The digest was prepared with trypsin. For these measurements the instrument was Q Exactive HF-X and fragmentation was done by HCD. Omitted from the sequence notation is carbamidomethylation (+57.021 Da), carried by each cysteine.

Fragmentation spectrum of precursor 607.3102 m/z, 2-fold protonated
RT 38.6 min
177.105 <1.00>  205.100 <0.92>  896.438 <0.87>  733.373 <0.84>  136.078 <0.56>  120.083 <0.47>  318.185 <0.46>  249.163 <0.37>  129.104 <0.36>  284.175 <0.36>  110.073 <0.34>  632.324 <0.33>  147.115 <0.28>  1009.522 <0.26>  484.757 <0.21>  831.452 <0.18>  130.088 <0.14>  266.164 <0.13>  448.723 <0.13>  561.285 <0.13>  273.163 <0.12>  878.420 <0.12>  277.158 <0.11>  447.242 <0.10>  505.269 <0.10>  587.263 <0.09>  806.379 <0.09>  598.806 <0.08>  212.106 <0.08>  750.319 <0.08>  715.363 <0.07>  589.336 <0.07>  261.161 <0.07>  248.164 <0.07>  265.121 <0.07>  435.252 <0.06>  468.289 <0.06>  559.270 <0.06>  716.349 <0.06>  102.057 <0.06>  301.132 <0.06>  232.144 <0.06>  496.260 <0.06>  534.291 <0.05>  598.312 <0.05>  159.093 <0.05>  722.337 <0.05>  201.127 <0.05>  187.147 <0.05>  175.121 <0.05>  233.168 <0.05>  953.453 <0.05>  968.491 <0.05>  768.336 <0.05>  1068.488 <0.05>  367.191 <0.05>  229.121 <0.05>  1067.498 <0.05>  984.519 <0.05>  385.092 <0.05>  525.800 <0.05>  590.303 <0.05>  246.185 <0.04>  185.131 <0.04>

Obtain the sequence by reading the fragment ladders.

Converting the precursor at m/z 607.3102 (2+) to neutral mass gives 1212.606 Da.

y series (read from the C-terminus; start 19.018, water plus a proton):
y1 147.115: +128.097 = K
y2 284.175: +137.060 = H
y3 447.242: +163.067 = Y
y4 561.285: +114.043 = N
y5 632.324: +71.039 = A
y6 733.373: +101.049 = T
y7 896.438: +163.065 = Y
y8 1009.522: +113.084 = L/I
End of the y ladder to MH+: 204.09 = a gap that may be F + G (this step gives no order)

b series, reading in from the N-terminus, initial value a proton (1.007):
b2 205.100: +204.093 = a gap that may be F + G (this step gives no order)
b3 318.185: +113.085 = L/I

Putting the steps together: [204.093 Da]LYTANYHK. This is not a full sequence. L stands for leucine or isoleucine, which have the same mass.

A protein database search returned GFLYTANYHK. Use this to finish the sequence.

GF weighs 204.090, for the gap of 204.093.
Peptide mass: 1212.593 Da (calculated).

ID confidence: 0.99
Fragment matches:
  177.105 a(2)
  205.100 b(2)
  896.438 y(7)
  733.373 y(6)
  136.078 immonium Y
  120.083 immonium F
  318.185 b(3)
  249.163 int(LY-CO)
  129.104 y(1)-H2O
  284.175 y(2)
  110.073 immonium H
  632.324 y(5)
  147.115 y(1)
  1009.522 y(8)
  130.088 y(1)-NH3
  266.164 y(2)-H2O
  448.723 y(7)++
  561.285 y(4)
  878.420 y(7)-H2O
  277.158 int(LY)
  447.242 y(3)
  505.269 y(8)++
  715.363 y(6)-H2O
  261.161 int(FL)
  265.121 int(YT)
  716.349 y(6)-NH3
  301.132 int(YH)
  496.260 y(8)-H2O++
  598.312 precursor-H2O++
  233.168 int(FL-CO)
  367.191 y(6)++